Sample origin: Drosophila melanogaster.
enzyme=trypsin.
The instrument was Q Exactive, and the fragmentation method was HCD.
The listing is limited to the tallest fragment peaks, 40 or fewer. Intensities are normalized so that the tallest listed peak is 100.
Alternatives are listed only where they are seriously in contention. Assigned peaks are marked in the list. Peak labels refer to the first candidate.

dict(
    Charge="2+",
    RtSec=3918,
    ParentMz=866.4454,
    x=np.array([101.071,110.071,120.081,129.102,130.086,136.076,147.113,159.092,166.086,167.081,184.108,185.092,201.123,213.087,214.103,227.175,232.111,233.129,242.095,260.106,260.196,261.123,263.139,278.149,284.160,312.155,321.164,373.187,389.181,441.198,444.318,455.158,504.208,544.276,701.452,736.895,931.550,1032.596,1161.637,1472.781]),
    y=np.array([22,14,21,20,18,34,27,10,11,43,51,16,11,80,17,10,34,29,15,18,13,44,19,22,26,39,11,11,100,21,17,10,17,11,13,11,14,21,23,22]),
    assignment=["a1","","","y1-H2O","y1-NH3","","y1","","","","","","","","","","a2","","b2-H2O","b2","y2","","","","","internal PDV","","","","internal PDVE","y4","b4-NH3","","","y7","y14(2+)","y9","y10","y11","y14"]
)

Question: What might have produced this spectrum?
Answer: {"QMPDVETTESAVALIK": 0.99}

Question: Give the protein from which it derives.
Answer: FI03275p (CG32164-RA, B5RIL6), residues 1078 to 1093 (other genes whose proteins hold it: 2).